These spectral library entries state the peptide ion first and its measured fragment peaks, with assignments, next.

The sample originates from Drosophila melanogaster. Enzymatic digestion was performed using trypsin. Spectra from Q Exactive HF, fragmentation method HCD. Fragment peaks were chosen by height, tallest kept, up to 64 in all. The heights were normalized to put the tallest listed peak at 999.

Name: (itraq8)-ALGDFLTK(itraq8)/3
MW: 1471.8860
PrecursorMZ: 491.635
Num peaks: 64
101.0700 51
101.0871 30
102.0544 52
103.0381 59
103.0535 183
110.0701 182
112.0492 32
129.1008 123
133.0847 42
136.0601 53
136.0741 107
139.0849 113
141.0912 152
141.1009 172
143.0990 351
145.0982 92
145.1077 306
147.1066 273
149.1145 41
157.0961 31
157.1317 53
158.0795 45
159.1024 41
160.0861 112
161.1086 118
162.0933 206
165.1158 57
166.0997 281
175.1168 139
185.1268 31
187.1246 35
199.1788 31
201.1809 717
203.1815 305
205.1878 155
215.1186 40
215.1373 51
219.1911 514
221.1918 223
223.1985 130
233.1299 51
235.1045 57
266.9557 33
277.1163 45
286.1355 116 internal LGD
288.1997 145
305.2051 203 whole tag
316.1633 39
362.2260 33
376.2426 853 b1
451.3094 717 y1
489.3265 246 b2
546.3442 143 b3
548.3551 36
552.3561 612 y2
562.3419 44
564.3859 42
660.3655 44
661.3701 999 b4
663.3655 41
665.4395 38 y3
780.4371 142 a5
808.4425 252 b5
809.4305 45
Conf.: 99%

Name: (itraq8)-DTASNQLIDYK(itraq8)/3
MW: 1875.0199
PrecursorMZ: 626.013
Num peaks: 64
101.0706 407 Imm-Q
104.0527 138
110.0709 483
129.1017 135
130.0677 249
136.0750 363 Imm-Y
139.0856 155
141.0923 157
141.1017 145
143.0999 457
145.0988 138
145.1086 358
146.0624 122
147.1066 234
149.1154 127
157.0960 94
161.1097 248
163.0986 173
163.1084 171
165.1167 150
166.1003 244
174.6296 104
175.1180 329
188.1089 100
201.1819 999
202.0806 151
203.1820 276
205.1884 170
219.1918 734
221.1932 182
223.1991 119
225.0417 101
226.0810 120
226.1169 120
233.1301 123
243.1069 134
305.2085 281 whole tag
330.6872 155
337.1465 100
348.2505 133
386.2036 273
419.2509 152
420.2346 353 b1
424.6525 98
451.3129 678 y1
461.3001 91
466.1711 300
480.1690 584
503.2710 116 b2-H2O
521.2790 204 b2
522.7124 246
529.1548 120
576.8296 99
592.3184 391 b3
593.9379 132
611.3452 192
614.3741 254 y2
661.3444 124 b4-H2O
679.3537 223 b4
708.3936 208
729.4005 239 y3
793.3904 186 b5
842.4807 126 y4
921.4480 352 b6
Conf.: 99%